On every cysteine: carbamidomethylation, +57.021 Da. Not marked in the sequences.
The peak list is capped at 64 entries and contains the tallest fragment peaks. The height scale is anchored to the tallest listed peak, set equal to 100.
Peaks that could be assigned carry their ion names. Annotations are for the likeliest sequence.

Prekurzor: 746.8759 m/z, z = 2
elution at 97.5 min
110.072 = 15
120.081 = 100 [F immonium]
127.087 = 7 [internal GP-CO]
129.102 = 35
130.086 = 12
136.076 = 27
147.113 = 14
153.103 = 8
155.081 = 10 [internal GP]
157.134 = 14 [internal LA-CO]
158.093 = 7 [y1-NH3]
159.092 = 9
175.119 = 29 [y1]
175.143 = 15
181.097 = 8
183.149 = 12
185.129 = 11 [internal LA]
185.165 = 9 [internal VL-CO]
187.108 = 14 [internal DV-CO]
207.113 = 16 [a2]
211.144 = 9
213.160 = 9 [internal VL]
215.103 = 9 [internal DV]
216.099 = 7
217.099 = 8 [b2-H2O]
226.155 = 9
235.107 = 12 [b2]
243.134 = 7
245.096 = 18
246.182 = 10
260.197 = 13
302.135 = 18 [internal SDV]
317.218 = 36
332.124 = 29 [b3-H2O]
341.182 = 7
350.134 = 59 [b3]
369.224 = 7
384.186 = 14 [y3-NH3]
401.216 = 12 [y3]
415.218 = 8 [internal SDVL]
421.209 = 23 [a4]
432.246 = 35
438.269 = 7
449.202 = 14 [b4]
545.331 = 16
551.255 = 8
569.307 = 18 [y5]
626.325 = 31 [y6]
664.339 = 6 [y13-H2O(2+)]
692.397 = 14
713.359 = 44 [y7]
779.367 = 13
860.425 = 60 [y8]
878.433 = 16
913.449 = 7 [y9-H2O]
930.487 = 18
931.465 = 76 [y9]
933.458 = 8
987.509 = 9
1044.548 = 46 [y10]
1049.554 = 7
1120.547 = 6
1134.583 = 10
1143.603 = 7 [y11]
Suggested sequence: FSDVLAFSGPAPER
ID confidence: almost certain, 99%
Precursor mass error: +1.0 ppm
Residues the ladder does not order: F1-S2, P10-A11, P12-E13

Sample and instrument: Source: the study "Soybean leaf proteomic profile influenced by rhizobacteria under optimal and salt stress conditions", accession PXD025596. Species sampled: Glycine max. Peptides were generated by digestion with trypsin. For these measurements the instrument was Q Exactive HF.